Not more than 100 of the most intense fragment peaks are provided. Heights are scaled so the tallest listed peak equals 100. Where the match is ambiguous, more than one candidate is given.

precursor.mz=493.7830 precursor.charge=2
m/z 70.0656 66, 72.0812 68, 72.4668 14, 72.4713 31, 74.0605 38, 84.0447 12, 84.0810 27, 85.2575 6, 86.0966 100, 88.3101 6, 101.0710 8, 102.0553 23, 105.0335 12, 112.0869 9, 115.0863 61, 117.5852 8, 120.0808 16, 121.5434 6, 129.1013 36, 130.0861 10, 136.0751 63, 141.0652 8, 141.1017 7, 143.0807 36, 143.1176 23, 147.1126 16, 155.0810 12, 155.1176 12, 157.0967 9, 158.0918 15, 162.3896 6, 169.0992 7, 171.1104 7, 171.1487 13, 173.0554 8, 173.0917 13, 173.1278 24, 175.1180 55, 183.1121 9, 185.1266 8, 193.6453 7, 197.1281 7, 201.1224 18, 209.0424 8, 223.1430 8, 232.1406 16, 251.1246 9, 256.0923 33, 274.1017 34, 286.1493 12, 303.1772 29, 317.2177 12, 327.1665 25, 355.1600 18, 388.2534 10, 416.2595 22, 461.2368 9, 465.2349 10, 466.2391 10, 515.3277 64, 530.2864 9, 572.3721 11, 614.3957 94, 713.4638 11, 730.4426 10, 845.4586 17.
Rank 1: GDTVVVIAGR
Reliability: 0.99
Modified residues: none
Elemental formula: C42H75N13O14
Monoisotopic mass: 985.5556 Da
Precursor mass error: -4.2 ppm
Backbone bonds with an ion: 8 of 9
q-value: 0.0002
Stretches of unproven order: G1-D2
Annotation: 86.10 immonium L/I | 614.40 y6 | 72.08 immonium V | 515.33 y5 | 175.12 y1 | 74.06 immonium T | 274.10 b3 | 256.09 b3-H2O | 303.18 y3 | 173.13 TV-CO internal | 416.26 y4 | 201.12 TV internal | 355.16 b4-H2O | 232.14 y2 | 158.09 y1-NH3 | 286.15 y3-NH3 | 713.46 y7 | 183.11 TV-H2O internal | 112.09 immonium R-NH3 | 173.06 b2 | 185.13 IA internal
Probable second peptide in the scan: AADGTALAGLK (2+, m/z 494.28): 143.08 b2 | 147.11 y1 | 317.22 y3 | 388.25 y4 | 572.37 y6 | 730.44 y8

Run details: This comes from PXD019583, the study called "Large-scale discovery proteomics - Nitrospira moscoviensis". The origin of the sample is Nitrospira moscoviensis. The sample: run type: fraction series; strain: M-1; genome: NZ_CP011801.1; material: cells; medium: NOB mineral salts medium with nitrite; setting: membrane bioreactor, steady state; extract: soluble protein fraction, high pH reversed-phase fractionated; fraction: high pH fraction 2. For digestion, trypsin was used. Instrument for these spectra: Q Exactive.